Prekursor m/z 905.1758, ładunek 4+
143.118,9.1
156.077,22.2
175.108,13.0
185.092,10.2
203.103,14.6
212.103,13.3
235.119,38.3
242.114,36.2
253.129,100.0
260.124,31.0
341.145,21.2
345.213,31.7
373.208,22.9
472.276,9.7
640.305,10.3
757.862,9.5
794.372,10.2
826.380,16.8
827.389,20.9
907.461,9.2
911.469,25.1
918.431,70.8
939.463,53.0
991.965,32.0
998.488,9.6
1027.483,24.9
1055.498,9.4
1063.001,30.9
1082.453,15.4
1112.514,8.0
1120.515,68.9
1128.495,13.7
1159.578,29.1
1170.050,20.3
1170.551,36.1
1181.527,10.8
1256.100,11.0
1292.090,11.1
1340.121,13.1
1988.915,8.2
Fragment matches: y7 = 827.389; y9 = 1128.495; y15^2+ = 918.431; y16^2+ = 991.965; y17^2+ = 1027.483; y18^2+ = 1063.001; y19^2+ = 1120.515; y20^2+ = 1170.050; y23^2+ = 1340.121; b8 = 826.380; b9 = 939.463; b12^2+ = 640.305; a9 = 911.469; internal-TT-CO = 175.108; internal-TT-H2O = 185.092; internal-TT = 203.103; internal-PN = 212.103; internal-PNE = 341.145; y20^2+ 13C = 1170.551
Peptide candidates: {"GNDGRPTQLPNEVN(deam)AAFPLERPDWDYTTTEGR": 0.90}
Modified residues: deamidation on N14
Chemical formula: C156H233N45O55
Monoisotopic mass: 3616.6819 Da
Mass error: -2.1 ppm
Share of listed intensity explained: 53%
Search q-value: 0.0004
Measured neutral mass: 3616.674 Da

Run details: Taxon: Mus musculus. The sample: strain: Min6; material: pancreatic beta cell line cells; treatment: anti-Flag pull-down; extract: Flag immunoprecipitation eluate. Peptides were produced with trypsin as the protease. Acquired on Orbitrap Fusion Lumos with HCD.